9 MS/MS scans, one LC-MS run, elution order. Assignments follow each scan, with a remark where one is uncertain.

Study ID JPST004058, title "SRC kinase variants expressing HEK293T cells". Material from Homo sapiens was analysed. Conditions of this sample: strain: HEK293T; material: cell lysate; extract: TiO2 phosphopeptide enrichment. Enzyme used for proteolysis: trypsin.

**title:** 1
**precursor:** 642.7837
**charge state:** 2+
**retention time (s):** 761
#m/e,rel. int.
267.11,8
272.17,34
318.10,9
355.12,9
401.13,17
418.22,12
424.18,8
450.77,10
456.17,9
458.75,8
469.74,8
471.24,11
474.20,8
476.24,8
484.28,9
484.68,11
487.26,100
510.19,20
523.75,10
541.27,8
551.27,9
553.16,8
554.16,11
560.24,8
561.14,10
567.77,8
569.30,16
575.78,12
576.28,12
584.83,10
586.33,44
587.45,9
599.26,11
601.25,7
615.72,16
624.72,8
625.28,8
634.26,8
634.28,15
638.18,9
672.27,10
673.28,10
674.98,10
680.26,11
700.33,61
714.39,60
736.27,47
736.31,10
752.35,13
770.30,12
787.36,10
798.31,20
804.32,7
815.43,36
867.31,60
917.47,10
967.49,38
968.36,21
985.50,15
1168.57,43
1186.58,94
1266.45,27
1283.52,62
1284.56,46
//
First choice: S[Phospho]NSTTQVSQPR
P(correct): 0.60
Other contenders: SNS[Phospho]TTQVSQPR (0.30); SNST[Phospho]TQVSQPR (0.05)
Source protein: Centrosomal protein of 131 kDa (CEP131, Q9UPN4)
Residues: 76-86
Observed mass: 1283.553 Da
Peak annotations, taking the likeliest candidate: y2 272.17 | y8(2+) 458.75 | y4 487.26 | b5-H2O 553.16 | y5-NH3 569.30 | y5 586.33 | b7-H3PO4 700.33 | y6 714.39 | b8-H3PO4 787.36 | b7 798.31 | y7 815.43 | p 1284.56

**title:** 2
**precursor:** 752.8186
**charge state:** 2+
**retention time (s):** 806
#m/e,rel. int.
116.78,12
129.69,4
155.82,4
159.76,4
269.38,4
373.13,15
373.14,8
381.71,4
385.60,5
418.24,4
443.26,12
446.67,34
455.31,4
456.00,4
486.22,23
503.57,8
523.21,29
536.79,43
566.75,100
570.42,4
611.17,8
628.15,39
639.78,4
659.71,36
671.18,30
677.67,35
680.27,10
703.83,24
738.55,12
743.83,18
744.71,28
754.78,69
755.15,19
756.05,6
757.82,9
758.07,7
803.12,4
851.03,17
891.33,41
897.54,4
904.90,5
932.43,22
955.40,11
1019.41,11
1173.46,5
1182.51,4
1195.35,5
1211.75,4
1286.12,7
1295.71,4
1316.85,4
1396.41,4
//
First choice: AEGDIKPY[Phospho]SSSDR
P(correct): 0.90
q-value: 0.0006
Source protein: Alpha-tubulin N-acetyltransferase 1 (ATAT1, Q5SQI0)
Residues: 228-240
Observed mass: 1503.623 Da
Peak annotations: b4 373.13 | b5 486.22 | y9(2+) 566.75 | p-H3PO4(2+) 703.83 | y7 891.33 | y8 1019.41

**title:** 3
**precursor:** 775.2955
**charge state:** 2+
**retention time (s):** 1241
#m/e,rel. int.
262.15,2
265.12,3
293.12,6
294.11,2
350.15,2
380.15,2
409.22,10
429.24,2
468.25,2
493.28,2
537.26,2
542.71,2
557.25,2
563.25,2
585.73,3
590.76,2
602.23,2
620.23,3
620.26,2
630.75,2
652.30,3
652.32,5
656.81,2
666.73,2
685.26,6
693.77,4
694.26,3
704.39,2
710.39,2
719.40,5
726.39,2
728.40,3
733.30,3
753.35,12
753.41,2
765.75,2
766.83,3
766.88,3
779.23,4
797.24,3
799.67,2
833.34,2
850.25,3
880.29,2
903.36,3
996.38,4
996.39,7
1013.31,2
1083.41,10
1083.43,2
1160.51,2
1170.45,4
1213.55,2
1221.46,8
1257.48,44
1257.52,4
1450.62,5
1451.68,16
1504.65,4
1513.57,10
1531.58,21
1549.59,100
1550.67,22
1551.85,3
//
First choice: YESSSY[Phospho]TDQFSR
P(correct): 0.99
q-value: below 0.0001
Source protein: Tight junction protein 1 (TJP1, Q07157)
Residues: 1061-1072
Observed mass: 1548.576 Da
Peak annotations: y2 262.15 | a2 265.12 | b2 293.12 | b3 380.15 | y3 409.22 | y9(2+) 585.73 | y10-H2O(2+) 620.23 | y5 652.30 | y11-NH3(2+) 685.26 | y11(2+) 693.77 | y6 753.35 | b6-H2O 779.23 | b6 797.24 | y7 996.38 | b8 1013.31 | y8 1083.41 | y9 1170.45 | y10 1257.48 | p 1549.59

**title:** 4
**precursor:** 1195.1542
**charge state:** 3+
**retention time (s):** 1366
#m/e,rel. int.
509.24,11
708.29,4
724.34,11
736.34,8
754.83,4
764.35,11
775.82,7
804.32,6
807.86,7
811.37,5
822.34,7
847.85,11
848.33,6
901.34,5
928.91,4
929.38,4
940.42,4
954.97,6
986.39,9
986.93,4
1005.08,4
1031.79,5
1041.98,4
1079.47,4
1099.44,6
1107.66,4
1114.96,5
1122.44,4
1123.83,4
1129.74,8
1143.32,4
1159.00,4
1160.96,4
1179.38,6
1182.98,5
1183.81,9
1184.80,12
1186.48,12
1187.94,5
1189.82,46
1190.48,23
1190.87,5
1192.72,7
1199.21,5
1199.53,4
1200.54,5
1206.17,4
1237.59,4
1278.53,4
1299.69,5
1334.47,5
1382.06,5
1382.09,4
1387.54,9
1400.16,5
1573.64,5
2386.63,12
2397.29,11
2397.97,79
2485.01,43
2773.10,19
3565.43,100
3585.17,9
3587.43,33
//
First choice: QGGYSQSNYNSPGSGQNYSGPPSSY[Phospho]QSSQGGYGR
P(correct): 0.55
Other contenders: QGGYSQSNYNSPGSGQNY[Phospho]SGPPSSYQSSQGGYGR (0.35)
Source protein: Interleukin enhancer-binding factor 3 (ILF3, Q12906)
Residues: 850-883
Observed mass: 3582.441 Da
Peak annotations, taking the likeliest candidate: y5 509.24 | b7 708.29 | y7 724.34 | y14(2+) 775.82 | y15(2+) 804.32 | y8 811.37 | b8 822.34 | y16(2+) 847.85 | y17(2+) 929.38 | y18(2+) 986.39 | b10 1099.44 | y21(2+) 1122.44 | b11 1186.48 | y23-H2O(2+) 1190.48 | y23 2397.97 | y24 2485.01 | b26 2773.10

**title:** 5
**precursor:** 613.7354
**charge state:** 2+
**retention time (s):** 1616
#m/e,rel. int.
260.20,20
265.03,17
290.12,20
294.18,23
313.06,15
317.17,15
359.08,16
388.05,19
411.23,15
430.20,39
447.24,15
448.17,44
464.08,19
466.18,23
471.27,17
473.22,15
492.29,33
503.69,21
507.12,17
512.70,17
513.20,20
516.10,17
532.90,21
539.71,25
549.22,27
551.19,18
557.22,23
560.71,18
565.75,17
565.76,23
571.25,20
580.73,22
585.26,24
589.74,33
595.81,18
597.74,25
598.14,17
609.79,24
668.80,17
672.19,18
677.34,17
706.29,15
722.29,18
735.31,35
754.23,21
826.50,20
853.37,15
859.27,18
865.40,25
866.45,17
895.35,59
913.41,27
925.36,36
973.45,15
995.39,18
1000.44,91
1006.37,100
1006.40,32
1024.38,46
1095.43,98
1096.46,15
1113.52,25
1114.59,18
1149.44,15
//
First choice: MAEC[Carbamidomethyl]Y[Phospho]TMLK
P(correct): 0.99
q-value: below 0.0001
Source protein: Anaphase-promoting complex subunit 7 (ANAPC7, Q9UJX3)
Residues: 108-116
Observed mass: 1225.456 Da
Peak annotations: y2 260.20 | y6(2+) 448.17 | y4 492.29 | y7-H2O(2+) 503.69 | y7(2+) 512.70 | y7(2+)+i 513.20 | y8-NH3(2+) 539.71 | y5 735.31 | y6 895.35 | y7-H2O 1006.37 | y7 1024.38 | y8 1095.43

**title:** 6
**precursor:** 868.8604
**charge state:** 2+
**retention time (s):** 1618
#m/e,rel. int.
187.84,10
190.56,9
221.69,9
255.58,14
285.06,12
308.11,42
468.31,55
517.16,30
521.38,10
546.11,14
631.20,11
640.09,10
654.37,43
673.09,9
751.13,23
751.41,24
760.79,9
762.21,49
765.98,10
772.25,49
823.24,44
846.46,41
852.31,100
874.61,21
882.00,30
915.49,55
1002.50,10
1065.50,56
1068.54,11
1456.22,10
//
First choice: FC[Carbamidomethyl]SY[Phospho]GQYPADLAHK
P(correct): 0.45
Other contenders: FC[Carbamidomethyl]SYGQY[Phospho]PADLAHK (0.10)
Observed mass: 1735.706 Da
Peak annotations, taking the likeliest candidate: y6 654.37 | y7 751.41 | b6 823.24

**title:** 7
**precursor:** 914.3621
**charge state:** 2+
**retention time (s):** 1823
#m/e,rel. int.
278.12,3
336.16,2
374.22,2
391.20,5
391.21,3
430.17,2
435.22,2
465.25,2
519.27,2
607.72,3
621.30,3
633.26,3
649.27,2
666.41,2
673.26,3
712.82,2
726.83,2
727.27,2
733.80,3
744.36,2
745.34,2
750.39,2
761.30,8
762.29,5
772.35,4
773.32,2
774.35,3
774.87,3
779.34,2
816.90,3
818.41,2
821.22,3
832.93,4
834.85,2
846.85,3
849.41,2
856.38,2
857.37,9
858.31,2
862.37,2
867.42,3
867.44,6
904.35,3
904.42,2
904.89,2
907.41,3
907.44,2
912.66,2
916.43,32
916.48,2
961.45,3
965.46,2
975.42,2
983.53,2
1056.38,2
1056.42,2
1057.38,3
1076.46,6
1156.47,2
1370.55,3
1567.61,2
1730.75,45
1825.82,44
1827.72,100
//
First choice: TY[Phospho]ISQVC[Carbamidomethyl]DDTMVC[Carbamidomethyl]R
P(correct): 0.40
Other contenders: T[Phospho]YISQVC[Carbamidomethyl]DDTMVC[Carbamidomethyl]R (0.15)
Observed mass: 1826.710 Da
Peak annotations, taking the likeliest candidate: a3 430.17 | y10-H2O(2+) 633.26 | y5-NH3 649.27 | b5 673.26 | y12-NH3(2+) 733.80 | y8 1056.38 | y8+i 1057.38 | y11 1370.55

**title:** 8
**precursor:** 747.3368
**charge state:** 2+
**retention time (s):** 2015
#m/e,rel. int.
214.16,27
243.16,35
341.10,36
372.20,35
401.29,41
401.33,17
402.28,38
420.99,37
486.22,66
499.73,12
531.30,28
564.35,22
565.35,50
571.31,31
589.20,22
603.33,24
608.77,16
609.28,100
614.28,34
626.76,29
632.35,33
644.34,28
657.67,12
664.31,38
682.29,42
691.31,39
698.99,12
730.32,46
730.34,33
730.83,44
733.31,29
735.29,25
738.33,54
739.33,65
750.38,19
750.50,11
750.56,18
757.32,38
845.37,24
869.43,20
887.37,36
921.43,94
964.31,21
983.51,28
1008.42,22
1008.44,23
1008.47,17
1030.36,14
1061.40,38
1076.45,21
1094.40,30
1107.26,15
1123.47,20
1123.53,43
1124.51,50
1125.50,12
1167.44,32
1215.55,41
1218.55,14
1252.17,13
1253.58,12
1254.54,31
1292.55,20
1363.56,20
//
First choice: LQEDSY[Phospho]NYLIR
P(correct): 0.98
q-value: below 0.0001
Source protein: TAF5-like RNA polymerase II p300/CBP-associated factor-associated factor 65 kDa subunit 5L (TAF5L, O75529)
Residues: 167-177
Observed mass: 1492.659 Da
Peak annotations: y3 401.29 | b4 486.22 | y4 564.35 | y9(2+) 626.76 | y10-NH3(2+) 682.29 | p-H2O(2+) 738.33 | y6 921.43 | y7 1008.44 | y8 1123.47 | y10-NH3 1363.56

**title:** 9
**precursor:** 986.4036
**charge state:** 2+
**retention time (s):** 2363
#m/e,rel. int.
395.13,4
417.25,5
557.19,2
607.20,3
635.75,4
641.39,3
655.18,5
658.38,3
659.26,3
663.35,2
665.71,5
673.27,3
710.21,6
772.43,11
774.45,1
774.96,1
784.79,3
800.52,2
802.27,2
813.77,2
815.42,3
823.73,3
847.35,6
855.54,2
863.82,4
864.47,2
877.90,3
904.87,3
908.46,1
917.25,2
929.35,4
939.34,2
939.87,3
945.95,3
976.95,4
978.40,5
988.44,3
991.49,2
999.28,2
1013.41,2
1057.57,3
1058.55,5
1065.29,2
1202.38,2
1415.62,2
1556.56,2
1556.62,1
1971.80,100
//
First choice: YDDYDY[Phospho]GEVNQLLER
P(correct): 0.90
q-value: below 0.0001
Observed mass: 1970.793 Da
Peak annotations: y3 417.25 | b4 557.19 | y5 658.38 | y6 772.43 | y13(2+) 847.35 | y14(2+) 904.87 | y9 1057.57 | y11 1415.62 | p 1971.80